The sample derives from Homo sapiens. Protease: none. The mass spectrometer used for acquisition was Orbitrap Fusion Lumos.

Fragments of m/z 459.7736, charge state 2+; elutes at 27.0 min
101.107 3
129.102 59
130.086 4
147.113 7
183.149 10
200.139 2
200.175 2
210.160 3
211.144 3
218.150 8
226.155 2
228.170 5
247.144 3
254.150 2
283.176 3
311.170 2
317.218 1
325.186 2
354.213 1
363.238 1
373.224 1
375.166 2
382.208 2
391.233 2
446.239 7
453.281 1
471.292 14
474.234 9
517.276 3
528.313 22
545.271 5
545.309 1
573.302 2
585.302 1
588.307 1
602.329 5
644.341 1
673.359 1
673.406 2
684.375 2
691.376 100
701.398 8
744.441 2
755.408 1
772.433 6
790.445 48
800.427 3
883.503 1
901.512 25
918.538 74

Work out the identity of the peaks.
147.113 (y1 +K); 218.150 (y2 +A); 317.218 (y3 +V); 471.292 (y5 +PG); 528.313 (y6 +G); 691.376 (y7 +Y); 790.445 (y8 +V); 228.170 (b2 +KV); 391.233 (b3 +Y); 545.309 (b5 +GP); 602.329 (b6 +G); 701.398 (b7 +V); 772.433 (b8 +A); 129.102 (y1-H2O); 130.086 (y1-NH3); 200.139 (y2-H2O); 210.160 (b2-H2O); 211.144 (b2-NH3); 373.224 (b3-H2O); 585.302 (b6-NH3); 684.375 (b7-NH3); 755.408 (b8-NH3); 101.107 (a1); 200.175 (a2); 363.238 (a3); 673.406 (a7); 744.441 (a8); 918.538 (parent); 254.150 (internal PGV); 311.170 (internal GPGV); 325.186 (internal PGVA); 375.166 (internal YGPG)

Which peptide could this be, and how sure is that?
KVYGPGVAK
Probability: 0.99

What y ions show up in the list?
y1, y2, y3, y5, y6, y7 and y8.

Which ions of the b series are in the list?
b2, b3, b5, b6, b7 and b8.

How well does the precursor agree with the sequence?
The deviation from the calculated m/z of 459.7740 is -0.9 ppm.

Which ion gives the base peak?
The signal at m/z 691.376 is annotated y7: the last 7 residues (YGPGVAK), charge 1+.